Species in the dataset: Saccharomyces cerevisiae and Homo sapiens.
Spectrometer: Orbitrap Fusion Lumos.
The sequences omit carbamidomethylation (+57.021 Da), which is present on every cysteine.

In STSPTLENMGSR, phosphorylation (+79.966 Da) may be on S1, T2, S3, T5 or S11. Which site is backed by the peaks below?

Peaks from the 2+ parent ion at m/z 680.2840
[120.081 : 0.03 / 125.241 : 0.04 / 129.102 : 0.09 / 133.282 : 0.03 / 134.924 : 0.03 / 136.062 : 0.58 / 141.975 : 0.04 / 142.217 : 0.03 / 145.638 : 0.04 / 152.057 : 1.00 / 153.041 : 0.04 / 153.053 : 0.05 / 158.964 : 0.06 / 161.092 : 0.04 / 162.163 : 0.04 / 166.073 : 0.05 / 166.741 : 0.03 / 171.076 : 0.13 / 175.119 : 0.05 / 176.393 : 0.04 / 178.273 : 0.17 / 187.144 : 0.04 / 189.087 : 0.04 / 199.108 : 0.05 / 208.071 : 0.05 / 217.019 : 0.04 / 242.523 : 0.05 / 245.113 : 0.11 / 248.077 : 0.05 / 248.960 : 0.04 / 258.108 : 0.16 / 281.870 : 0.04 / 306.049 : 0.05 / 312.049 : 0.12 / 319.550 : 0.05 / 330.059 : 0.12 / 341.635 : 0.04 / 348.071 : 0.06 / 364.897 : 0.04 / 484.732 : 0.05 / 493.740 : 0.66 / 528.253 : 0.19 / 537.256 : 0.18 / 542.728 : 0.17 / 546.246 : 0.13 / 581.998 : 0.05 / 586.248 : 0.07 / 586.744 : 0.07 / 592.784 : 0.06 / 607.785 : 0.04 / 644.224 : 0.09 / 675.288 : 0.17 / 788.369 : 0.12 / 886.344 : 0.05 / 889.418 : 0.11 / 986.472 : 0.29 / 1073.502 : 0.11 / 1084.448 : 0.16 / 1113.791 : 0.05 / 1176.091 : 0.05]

For y5 at 644.224 and y7 at 886.344, S11 gives a match and placement on T5 gives none. Fits S11, not S3: y9++ at 542.728, y5 at 644.224 and y9 at 1084.448. Take y9++ at 542.728, y5 at 644.224 and y9 at 1084.448: this evidence fits S11 and not T2. The answer is S11, corresponding to STSPTLENMGS(ph)R.

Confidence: near certain
Fragment assignments: 175.119: y1; 644.224: y5; 886.344: y7; 1084.448: y9; 542.728: y9++; 586.248: y10++; 189.087: b2; 546.246: y5-H3PO4; 675.288: y6-H3PO4; 788.369: y7-H3PO4; 889.418: y8-H3PO4; 986.472: y9-H3PO4; 493.740: y9-H3PO4++; 1073.502: y10-H3PO4; 537.256: y10-H3PO4++; 171.076: b2-H2O; 258.108: b3-H2O; 161.092: a2; 199.108: internal PT; 586.744: y10++ 13C